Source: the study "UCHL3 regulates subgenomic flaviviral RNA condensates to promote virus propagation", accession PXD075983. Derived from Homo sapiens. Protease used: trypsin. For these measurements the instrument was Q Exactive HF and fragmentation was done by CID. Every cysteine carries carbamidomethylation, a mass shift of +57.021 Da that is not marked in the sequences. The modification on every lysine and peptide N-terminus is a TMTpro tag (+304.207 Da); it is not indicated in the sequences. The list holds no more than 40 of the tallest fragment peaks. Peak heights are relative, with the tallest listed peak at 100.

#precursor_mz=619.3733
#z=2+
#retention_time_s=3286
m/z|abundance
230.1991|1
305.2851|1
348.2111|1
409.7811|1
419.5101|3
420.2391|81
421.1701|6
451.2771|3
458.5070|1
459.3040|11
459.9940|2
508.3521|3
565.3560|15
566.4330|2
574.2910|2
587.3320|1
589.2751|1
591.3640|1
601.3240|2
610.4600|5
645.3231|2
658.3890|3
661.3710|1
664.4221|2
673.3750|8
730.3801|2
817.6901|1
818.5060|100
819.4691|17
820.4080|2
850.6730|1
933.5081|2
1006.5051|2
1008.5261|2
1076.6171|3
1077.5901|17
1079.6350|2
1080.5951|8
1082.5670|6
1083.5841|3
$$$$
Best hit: DPGVGGK (0.95)
Mass error: -0.2 ppm; Explained intensity: 64%; Bonds covered: 4 of 6; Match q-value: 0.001; Species: Homo sapiens; Measured neutral mass: 1236.732 Da; Order not shown by the fragments: P2-G3, G6-K7
Fragment annotation: 420.2391 is b1 | 508.3521 is y2 | 565.3560 is y3 | 574.2910 is b3 | 664.4221 is y4 | 673.3750 is b4 | 730.3801 is b5 | 818.5060 is y6